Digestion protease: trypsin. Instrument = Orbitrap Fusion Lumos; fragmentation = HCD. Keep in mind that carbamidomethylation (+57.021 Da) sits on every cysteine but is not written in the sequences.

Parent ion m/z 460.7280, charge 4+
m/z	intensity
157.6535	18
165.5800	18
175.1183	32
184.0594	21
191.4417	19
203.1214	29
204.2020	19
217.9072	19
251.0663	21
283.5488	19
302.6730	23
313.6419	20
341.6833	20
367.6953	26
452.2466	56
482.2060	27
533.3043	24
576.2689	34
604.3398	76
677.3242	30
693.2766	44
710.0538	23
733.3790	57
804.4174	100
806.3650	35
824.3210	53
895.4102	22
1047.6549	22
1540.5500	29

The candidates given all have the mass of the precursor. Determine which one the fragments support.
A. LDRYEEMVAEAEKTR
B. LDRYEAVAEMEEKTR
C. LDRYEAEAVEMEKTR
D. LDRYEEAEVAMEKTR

The answer is LDRYEEMVAEAEKTR, option A. For the b and y ions, the match counts are 10 for A, 4 for B, 4 for C and 5 for D.

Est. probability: 99%
Annotated peaks: y1 at 175.1183, y5++ at 302.6730, y8++ at 452.2466, y4 at 533.3043, y14+++ at 576.2689, y5 at 604.3398, b5 at 677.3242, y6 at 733.3790, y7 at 804.4174, b6 at 806.3650